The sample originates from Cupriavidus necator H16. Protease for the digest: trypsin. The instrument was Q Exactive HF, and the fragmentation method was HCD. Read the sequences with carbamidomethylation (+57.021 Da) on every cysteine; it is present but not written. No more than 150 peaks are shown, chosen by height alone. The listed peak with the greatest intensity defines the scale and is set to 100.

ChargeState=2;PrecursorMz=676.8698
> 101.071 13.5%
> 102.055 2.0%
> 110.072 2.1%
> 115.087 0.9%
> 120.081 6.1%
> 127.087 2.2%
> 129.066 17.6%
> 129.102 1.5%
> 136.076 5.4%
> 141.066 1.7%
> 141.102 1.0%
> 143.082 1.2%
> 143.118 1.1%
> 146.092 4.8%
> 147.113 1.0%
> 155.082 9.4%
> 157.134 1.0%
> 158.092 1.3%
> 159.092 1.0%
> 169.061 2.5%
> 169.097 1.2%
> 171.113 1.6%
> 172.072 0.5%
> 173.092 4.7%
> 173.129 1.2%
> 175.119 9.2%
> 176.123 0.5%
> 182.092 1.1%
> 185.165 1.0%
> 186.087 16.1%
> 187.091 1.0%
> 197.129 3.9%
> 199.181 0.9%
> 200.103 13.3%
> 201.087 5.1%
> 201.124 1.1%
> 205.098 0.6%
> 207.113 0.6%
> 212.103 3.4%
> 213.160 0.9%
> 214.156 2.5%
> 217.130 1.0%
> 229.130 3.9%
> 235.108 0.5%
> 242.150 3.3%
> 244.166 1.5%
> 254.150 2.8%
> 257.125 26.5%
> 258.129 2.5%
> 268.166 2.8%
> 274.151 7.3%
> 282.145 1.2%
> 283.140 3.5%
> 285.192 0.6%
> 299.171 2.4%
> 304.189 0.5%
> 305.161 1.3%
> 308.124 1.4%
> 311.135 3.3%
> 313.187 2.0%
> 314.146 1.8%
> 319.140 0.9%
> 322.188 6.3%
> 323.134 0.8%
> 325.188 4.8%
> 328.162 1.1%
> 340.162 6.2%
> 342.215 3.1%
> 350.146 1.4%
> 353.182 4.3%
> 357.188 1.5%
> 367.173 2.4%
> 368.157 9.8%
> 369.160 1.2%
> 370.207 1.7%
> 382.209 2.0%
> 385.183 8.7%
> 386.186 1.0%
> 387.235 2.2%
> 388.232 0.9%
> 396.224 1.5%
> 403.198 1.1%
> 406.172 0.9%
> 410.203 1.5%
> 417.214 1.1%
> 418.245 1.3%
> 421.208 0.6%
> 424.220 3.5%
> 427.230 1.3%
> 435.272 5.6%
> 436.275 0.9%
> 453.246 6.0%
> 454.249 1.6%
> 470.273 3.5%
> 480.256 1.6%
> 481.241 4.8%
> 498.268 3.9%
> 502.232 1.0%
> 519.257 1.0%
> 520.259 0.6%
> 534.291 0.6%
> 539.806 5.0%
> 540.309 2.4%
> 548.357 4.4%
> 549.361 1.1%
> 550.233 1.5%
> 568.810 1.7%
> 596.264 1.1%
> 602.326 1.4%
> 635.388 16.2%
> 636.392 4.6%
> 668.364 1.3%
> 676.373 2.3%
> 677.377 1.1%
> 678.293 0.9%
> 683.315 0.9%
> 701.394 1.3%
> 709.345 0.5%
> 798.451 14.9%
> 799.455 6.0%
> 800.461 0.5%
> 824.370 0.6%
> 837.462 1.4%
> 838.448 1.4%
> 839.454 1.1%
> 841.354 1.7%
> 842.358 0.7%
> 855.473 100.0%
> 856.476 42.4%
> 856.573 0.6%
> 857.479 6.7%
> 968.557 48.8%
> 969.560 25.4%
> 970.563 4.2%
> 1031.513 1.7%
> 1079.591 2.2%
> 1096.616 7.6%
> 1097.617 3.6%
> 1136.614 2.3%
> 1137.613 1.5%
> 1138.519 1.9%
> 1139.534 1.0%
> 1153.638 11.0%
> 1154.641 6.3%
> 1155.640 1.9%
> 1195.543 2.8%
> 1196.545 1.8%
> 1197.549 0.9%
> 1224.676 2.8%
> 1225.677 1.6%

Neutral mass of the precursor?
Result 1351.725 Da; calc: (m/z − 1.00728) × 2.

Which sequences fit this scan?
1) GAAGQIGYSLLFR, 0.99

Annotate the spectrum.
ion	m/z
a(2)	101.071
internal AA-CO	115.087
imm. F	120.081
b(2)	129.066
imm. Y	136.076
internal AA	143.082
internal IG-CO	143.118
y(1)-NH3	158.092
internal IG	171.113
internal SL-CO	173.129
y(1)	175.119
y(1) iso1	176.123
b(3)-H2O	182.092
internal GQ	186.087
internal GQ iso1	187.091
b(3)	200.103
internal SL	201.124
internal QI-CO	214.156
a(4)	229.130
internal QI	242.150
b(4)	257.125
b(4) iso1	258.129
internal GQI	299.171
y(2)-NH3	305.161
internal GYS	308.124
y(2)	322.188
internal AAGQ	328.162
a(5)	357.188
b(5)-H2O	367.173
b(5)-NH3	368.157
b(5)-NH3 iso1	369.160
internal AGQI	370.207
b(5)	385.183
b(5) iso1	386.186
y(3)-NH3	418.245
internal IGYS	421.208
y(3)	435.272
y(3) iso1	436.275
a(6)	470.273
b(6)-H2O	480.256
b(6)-NH3	481.241
b(6)	498.268
y(9)-H2O²⁺	539.806
y(9)-H2O²⁺ iso1	540.309
y(4)	548.357
y(4) iso1	549.361
y(10)-NH3²⁺	568.810
y(5)	635.388
y(5) iso1	636.392
y(6)	798.451
y(6) iso1	799.455
y(6) iso2	800.461
y(7)-H2O	837.462
y(7)-NH3	838.448
y(7)-NH3 iso1	839.454
y(7)	855.473
y(7) iso1	856.476
y(7) iso2	857.479
y(8)	968.557
y(8) iso1	969.560
y(8) iso2	970.563
y(9)-NH3	1079.591
y(9)	1096.616
y(9) iso1	1097.617
y(10)-NH3	1136.614
y(10)-NH3 iso1	1137.613
y(10)	1153.638
y(10) iso1	1154.641
y(10) iso2	1155.640
y(11)	1224.676
y(11) iso1	1225.677

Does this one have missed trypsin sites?
It has none.